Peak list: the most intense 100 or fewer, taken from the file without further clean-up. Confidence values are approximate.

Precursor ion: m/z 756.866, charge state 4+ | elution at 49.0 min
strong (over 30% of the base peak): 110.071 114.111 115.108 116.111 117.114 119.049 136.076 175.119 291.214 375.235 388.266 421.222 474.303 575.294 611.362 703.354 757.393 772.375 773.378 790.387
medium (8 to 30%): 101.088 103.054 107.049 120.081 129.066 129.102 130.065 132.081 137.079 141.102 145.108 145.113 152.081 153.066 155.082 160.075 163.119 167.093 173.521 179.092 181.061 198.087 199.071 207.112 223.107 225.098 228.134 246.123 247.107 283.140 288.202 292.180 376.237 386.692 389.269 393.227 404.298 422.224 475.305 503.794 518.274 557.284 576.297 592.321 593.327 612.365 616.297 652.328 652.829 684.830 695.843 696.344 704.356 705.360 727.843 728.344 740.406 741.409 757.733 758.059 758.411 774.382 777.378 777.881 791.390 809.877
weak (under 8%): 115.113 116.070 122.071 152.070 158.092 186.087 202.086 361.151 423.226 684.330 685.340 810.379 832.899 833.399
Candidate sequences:
- (itraq4)-FEPGQSYAGVVQYSHSQM(ox)QEHVSLR | 99%
PTMs: an iTRAQ 4-plex tag on the N-terminus and oxidation on M18 | Calculated mass: 3023.4318 Da | Backbone bonds with an ion: 14 of 24 | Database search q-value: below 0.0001 | Protein: Collagen alpha-1(VI) chain (COL6A1, P12109) | Precursor neutral mass: 3023.435 Da | Residues whose order the peaks leave open: Y7-Y13, H15-Q19
Peak identities: Imm-H = 110.071; reporter = 114.111; reporter = 115.108; reporter = 115.113; reporter = 116.111; reporter = 117.114; Imm-F = 120.081; AG internal = 129.066; Imm-Y = 136.076; Imm-Y M+1 = 137.079; intact tag = 145.108; PG internal = 155.082; y1-NH3 = 158.092; y1 = 175.119; GQ internal = 186.087; SH internal = 225.098; VQ internal = 228.134; PGQ internal = 283.140; y2 = 288.202; b1 = 292.180; y3 = 375.235; y3 M+1 = 376.237; a2 = 393.227; b2 = 421.222; b2 M+1 = 422.224; b2 M+2 = 423.226; y4 = 474.303; y4 M+1 = 475.305; b3 = 518.274; b4-H2O = 557.284; b4 = 575.294; b4 M+1 = 576.297; y5 = 611.362; y5 M+1 = 612.365; y11-CH4SO(2+) = 652.328; y11-CH4SO(2+) M+1 = 652.829; y11(2+) = 684.330; b5-H2O = 685.340; y12-CH4SO(2+) = 695.843; y12-CH4SO(2+) M+1 = 696.344; b5 = 703.354; b5 M+1 = 704.356; b5 M+2 = 705.360; y12(2+) = 727.843; y12(2+) M+1 = 728.344; y6 = 740.406; y6 M+1 = 741.409; b6-H2O = 772.375; b6-H2O M+1 = 773.378; b6-H2O M+2 = 774.382; b6 = 790.387; b6 M+1 = 791.390

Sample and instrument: Sample source (organism): Homo sapiens. Sample conditions: material: brain vessel tissue; groups in itraq mix: control and three intracranial aneurysm subgroups (pooled). Protease used: trypsin. The spectra come from LTQ Orbitrap, and fragmentation was by HCD.